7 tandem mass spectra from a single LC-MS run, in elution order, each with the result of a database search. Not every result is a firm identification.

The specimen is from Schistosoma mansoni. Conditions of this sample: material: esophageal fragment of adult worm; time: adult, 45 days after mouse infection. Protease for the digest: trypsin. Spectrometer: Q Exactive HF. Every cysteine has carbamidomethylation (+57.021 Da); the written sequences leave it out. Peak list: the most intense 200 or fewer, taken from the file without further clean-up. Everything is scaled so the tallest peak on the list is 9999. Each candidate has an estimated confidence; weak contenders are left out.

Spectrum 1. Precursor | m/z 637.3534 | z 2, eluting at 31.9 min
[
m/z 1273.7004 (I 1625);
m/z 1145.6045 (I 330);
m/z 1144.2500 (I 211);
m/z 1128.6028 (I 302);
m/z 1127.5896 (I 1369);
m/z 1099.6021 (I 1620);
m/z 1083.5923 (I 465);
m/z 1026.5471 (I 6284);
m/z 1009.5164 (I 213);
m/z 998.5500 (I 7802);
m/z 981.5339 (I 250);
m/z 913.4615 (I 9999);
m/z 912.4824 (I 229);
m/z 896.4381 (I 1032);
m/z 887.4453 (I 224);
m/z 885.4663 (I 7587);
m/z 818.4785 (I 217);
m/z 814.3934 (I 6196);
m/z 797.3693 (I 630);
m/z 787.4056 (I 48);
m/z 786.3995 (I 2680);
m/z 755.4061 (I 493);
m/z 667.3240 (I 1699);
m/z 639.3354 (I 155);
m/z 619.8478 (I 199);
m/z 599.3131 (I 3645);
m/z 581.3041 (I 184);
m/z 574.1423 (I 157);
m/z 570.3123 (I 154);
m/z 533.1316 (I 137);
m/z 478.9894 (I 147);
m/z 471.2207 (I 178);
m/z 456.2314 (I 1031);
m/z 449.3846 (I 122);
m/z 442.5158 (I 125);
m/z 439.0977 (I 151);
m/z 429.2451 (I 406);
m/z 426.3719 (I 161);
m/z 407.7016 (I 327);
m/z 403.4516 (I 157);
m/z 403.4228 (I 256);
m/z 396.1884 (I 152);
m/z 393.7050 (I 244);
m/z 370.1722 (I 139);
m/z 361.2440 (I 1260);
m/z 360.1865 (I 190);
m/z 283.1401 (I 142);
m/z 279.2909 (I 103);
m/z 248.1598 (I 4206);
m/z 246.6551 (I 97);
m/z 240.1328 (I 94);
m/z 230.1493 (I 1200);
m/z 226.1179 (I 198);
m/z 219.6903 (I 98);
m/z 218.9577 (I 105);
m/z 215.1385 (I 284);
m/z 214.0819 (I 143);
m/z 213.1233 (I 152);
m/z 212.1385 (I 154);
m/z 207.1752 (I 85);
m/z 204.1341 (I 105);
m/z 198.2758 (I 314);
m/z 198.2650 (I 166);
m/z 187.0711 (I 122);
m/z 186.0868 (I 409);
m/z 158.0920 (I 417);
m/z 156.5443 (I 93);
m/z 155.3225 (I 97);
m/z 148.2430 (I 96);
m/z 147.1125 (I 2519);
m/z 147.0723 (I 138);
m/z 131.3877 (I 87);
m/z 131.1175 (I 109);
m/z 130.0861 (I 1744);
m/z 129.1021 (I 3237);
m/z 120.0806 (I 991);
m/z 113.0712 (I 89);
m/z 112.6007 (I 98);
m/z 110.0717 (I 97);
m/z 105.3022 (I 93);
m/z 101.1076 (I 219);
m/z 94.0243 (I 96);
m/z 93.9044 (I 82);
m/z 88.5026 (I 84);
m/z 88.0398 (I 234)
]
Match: NANRPNFVITK (confidence 0.99)
Elemental formula: C56H92N18O16
Measured neutral mass: 1272.692 Da
Fragment matches: 147.1125: y1, 248.1598: y2, 361.2440: y3, 818.4785: y7, 186.0868: b2, 456.2314: b4, 667.3240: b6, 814.3934: b7, 407.7016: b7^2, 913.4615: b8, 1026.5471: b9, 1127.5896: b10, 129.1021: y1-H2O, 130.0861: y1-NH3, 230.1493: y2-H2O, 797.3693: b7-NH3, 896.4381: b8-NH3, 1009.5164: b9-NH3, 158.0920: a2, 639.3354: a6, 786.3995: a7, 885.4663: a8, 998.5500: a9, 1099.6021: a10, 1273.7004: parent, 215.1385: IT internal, 101.1076: imm K, 120.0806: imm F, 787.4056: a7 iso1, 1128.6028: b10 iso1

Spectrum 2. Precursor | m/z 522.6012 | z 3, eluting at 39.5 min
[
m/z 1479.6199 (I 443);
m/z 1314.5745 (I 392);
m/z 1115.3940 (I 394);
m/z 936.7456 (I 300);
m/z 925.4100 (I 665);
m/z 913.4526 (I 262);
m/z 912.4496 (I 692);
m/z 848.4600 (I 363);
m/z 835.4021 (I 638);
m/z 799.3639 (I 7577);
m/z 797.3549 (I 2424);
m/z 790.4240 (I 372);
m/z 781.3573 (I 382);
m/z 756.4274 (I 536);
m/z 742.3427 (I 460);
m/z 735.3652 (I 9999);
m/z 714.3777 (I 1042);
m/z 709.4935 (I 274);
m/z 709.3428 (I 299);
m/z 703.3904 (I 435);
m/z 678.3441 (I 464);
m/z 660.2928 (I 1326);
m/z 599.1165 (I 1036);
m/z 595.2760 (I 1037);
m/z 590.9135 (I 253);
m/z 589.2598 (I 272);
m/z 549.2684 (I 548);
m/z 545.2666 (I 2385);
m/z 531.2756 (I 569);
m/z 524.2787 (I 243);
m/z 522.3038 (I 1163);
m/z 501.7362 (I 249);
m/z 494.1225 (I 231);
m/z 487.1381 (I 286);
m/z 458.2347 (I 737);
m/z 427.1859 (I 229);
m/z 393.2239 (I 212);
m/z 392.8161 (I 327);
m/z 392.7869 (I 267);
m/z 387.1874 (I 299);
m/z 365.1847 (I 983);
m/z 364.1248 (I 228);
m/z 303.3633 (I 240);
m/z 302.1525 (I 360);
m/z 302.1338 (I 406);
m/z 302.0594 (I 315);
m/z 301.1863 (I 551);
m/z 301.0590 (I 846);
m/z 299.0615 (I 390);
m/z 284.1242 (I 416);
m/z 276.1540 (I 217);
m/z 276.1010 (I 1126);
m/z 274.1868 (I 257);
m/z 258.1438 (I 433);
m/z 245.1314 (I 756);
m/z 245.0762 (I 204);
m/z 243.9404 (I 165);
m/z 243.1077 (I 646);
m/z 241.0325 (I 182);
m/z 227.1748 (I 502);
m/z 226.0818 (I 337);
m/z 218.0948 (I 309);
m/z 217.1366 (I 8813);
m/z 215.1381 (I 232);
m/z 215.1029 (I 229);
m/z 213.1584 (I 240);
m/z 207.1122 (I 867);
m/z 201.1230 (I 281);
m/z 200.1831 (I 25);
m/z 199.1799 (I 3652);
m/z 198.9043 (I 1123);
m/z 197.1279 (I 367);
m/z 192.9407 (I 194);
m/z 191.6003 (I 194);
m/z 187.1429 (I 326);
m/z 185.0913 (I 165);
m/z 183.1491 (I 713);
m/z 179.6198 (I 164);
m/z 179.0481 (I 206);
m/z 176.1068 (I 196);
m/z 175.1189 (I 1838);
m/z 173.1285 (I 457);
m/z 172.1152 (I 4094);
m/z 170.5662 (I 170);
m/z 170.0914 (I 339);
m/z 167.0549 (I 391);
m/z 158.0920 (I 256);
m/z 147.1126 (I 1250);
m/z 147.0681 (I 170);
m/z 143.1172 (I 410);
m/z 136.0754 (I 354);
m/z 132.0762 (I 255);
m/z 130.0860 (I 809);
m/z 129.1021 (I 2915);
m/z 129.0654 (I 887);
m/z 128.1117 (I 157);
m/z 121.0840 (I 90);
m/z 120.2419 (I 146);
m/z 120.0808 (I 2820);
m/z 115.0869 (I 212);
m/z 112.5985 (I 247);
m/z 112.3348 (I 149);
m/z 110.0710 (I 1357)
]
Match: LIVDSIQHDSPADR (confidence 0.99)
Elemental formula: C66H108N20O24
From protein: PDZ domain-containing protein (A0A5K4F910)
Measured neutral mass: 1564.782 Da
Fragment matches: 175.1189: y1, 458.2347: y4, 545.2666: y5, 660.2928: y6, 797.3549: y7, 925.4100: y8, 227.1748: b2, 158.0920: y1-NH3, 199.1799: a2, 110.0710: imm H, 200.1831: a2 iso1
Likely interfering peptide: MIGFTEM(ox)AK [z=2] - 147.1126: y1, 245.1314: b2, 302.1525: b3, 365.1847: y3, 595.2760: y5, 742.3427: y6, 799.3639: y7, 912.4496: y8

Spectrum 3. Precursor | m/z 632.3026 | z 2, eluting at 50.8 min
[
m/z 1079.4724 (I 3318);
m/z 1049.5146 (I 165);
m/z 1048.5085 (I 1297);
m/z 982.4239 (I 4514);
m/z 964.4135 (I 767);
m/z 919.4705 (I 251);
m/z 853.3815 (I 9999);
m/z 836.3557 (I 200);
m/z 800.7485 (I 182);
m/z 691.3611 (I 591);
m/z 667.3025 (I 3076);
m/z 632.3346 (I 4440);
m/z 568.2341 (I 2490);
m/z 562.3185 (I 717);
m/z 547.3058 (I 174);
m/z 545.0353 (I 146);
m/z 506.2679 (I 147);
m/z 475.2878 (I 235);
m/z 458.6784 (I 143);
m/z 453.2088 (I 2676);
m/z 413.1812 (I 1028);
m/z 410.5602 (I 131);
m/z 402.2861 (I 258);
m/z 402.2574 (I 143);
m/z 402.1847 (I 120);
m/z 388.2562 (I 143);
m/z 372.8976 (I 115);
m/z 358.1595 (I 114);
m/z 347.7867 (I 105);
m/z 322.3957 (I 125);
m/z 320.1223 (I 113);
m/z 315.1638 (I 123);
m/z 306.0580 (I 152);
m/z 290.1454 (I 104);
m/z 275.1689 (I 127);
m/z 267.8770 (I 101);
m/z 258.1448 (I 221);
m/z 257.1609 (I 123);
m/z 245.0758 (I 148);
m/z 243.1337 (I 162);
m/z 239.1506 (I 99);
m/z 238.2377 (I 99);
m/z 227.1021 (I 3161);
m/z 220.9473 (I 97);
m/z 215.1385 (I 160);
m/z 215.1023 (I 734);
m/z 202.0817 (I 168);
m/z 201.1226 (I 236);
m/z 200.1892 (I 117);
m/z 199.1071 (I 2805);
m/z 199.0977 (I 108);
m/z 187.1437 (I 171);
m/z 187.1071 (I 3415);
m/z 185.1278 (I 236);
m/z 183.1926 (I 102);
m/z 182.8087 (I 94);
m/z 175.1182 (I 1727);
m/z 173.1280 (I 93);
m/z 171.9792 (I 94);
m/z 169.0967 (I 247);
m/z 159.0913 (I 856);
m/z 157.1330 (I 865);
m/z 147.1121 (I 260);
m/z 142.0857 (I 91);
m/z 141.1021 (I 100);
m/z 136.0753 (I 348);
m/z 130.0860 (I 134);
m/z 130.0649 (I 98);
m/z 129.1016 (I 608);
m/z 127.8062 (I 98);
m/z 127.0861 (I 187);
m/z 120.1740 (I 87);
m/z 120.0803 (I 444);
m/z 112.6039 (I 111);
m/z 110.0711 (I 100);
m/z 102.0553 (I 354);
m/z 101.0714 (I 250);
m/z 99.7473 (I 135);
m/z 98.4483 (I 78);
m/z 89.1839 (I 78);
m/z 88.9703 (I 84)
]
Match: IAPEWVDYDR (confidence 0.99)
Elemental formula: C58H82N14O18
From protein: Putative udp-glucose glycoprotein:glucosyltransferase (A0A3Q0KM82)
Measured neutral mass: 1262.591 Da
Fragment matches: 175.1182: y1, 290.1454: y2, 453.2088: y3, 568.2341: y4, 667.3025: y5, 853.3815: y6, 982.4239: y7, 1079.4724: y8, 185.1278: b2, 836.3557: y6-NH3, 964.4135: y7-H2O, 157.1330: a2, 141.1021: AP-CO internal, 169.0967: AP internal, 187.1071: VD-CO internal, 199.1071: PE-CO internal, 215.1023: VD internal, 227.1021: PE internal, 413.1812: PEW internal, 102.0553: imm E, 136.0753: imm Y, 159.0913: imm W

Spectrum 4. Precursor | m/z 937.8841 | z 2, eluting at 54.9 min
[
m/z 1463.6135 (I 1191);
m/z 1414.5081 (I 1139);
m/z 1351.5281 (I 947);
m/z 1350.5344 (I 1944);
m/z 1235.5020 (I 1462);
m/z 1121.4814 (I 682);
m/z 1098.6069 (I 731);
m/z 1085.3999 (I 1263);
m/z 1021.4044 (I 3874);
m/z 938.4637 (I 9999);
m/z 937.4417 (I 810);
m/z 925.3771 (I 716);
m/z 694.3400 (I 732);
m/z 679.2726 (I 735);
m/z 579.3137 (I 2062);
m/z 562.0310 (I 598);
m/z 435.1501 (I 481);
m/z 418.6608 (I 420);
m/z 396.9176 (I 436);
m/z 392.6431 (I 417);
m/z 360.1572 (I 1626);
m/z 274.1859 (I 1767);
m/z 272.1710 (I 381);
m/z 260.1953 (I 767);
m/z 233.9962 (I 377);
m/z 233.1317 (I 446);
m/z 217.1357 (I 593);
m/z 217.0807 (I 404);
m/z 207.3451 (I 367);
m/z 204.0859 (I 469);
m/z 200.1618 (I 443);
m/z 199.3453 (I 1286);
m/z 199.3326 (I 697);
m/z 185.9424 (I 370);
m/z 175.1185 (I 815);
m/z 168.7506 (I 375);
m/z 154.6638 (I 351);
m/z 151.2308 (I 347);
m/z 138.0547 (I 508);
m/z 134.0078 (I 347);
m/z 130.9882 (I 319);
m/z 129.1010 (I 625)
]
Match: VTM(ox)LDDVCMEM(ox)DEVR (confidence 0.55); else VTM(ox)LDDVCM(ox)EMDEVR (confidence 0.35)
Same sequence; the site is what is uncertain.
Measured neutral mass: 1873.754 Da
Fragment matches (best match): 175.1185: y1, 274.1859: y2, 925.3771: y7, 1085.3999: y8, 1414.5081: y11, 1021.4044: y8-CH4SO, 1235.5020: y10-CH4SO, 1463.6135: y12-CH4SO

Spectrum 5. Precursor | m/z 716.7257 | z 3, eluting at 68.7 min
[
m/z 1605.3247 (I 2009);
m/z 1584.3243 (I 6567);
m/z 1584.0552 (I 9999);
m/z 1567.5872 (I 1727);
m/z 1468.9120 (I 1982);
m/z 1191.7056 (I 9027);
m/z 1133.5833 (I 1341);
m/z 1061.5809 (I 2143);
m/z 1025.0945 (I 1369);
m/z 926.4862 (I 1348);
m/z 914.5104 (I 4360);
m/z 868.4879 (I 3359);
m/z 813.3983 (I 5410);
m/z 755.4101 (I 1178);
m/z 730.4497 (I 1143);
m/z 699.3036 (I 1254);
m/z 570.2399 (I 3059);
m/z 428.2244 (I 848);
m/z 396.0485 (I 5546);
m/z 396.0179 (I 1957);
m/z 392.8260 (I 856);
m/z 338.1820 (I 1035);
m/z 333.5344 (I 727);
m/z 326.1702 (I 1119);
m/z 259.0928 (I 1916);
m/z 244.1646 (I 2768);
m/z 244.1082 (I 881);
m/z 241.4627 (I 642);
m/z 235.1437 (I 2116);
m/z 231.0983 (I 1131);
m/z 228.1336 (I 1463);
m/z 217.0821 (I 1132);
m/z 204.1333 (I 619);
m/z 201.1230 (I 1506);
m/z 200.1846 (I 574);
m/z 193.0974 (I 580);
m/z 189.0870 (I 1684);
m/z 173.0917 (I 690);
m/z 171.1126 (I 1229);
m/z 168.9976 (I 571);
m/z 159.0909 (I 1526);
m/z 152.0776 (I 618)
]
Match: GIGISADQTNPLLIDVLHGSK (confidence 0.90)
Elemental formula: C94H158N26O31
From protein: Dolichyl-diphosphooligosaccharide--protein glycosyltransferase 48 kDa subunit (G4V7R9)
Measured neutral mass: 2147.155 Da
Fragment matches: 428.2244: y4, 755.4101: y7, 868.4879: y8, 1191.7056: y11, 171.1126: b2, 228.1336: b3

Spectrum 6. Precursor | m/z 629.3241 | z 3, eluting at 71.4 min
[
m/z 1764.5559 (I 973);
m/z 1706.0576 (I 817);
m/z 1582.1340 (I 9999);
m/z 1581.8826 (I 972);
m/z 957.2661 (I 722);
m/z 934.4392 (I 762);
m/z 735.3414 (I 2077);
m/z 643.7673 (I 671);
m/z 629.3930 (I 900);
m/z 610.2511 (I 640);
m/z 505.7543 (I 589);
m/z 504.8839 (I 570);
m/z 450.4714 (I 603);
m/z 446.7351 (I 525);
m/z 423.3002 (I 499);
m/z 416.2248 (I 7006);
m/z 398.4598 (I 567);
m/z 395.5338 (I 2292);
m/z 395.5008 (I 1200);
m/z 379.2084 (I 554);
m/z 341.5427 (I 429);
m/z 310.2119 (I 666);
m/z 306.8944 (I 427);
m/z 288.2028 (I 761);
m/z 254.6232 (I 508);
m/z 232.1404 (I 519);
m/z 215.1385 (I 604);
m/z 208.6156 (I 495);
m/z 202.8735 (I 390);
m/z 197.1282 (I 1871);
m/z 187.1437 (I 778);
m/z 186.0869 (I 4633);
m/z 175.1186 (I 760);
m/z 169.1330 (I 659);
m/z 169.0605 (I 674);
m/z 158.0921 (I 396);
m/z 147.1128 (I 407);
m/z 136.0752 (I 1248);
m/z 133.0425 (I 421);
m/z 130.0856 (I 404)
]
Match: ANIPVLLCAAQGFDPSGR (confidence 0.90)
Elemental formula: C82H132N24O25S
Measured neutral mass: 1884.950 Da
Fragment matches: 175.1186: y1, 232.1404: y2, 416.2248: y4, 208.6156: y4^2, 735.3414: y7, 934.4392: y9, 186.0869: b2, 169.0605: b2-NH3, 158.0921: a2, 310.2119: IPV internal, 133.0425: imm C(cam)

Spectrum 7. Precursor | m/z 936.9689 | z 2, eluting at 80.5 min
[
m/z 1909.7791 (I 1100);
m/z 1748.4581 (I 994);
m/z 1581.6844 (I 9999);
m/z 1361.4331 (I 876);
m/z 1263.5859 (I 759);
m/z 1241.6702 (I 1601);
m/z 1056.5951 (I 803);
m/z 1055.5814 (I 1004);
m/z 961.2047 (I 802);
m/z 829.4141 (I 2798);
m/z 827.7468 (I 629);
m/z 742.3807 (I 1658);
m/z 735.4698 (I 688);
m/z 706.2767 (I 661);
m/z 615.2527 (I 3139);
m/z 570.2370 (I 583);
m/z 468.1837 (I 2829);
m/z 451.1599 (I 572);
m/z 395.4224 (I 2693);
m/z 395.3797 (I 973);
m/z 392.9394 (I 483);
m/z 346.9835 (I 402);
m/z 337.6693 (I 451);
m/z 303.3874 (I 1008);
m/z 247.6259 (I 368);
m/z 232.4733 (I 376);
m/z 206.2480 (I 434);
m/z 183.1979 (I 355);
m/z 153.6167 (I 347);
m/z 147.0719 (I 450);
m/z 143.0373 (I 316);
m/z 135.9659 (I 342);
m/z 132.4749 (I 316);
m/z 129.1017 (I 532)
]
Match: QGGNQFWLLSPNNEIR (confidence 0.90)
Elemental formula: C83H125N25O25
From protein: Polypeptide N-acetylgalactosaminyltransferase (A0A3Q0KBU6)
Measured neutral mass: 1871.923 Da
Fragment matches: 742.3807: y6, 829.4141: y7, 1055.5814: y9, 1241.6702: y10, 468.1837: b5-NH3, 615.2527: b6-NH3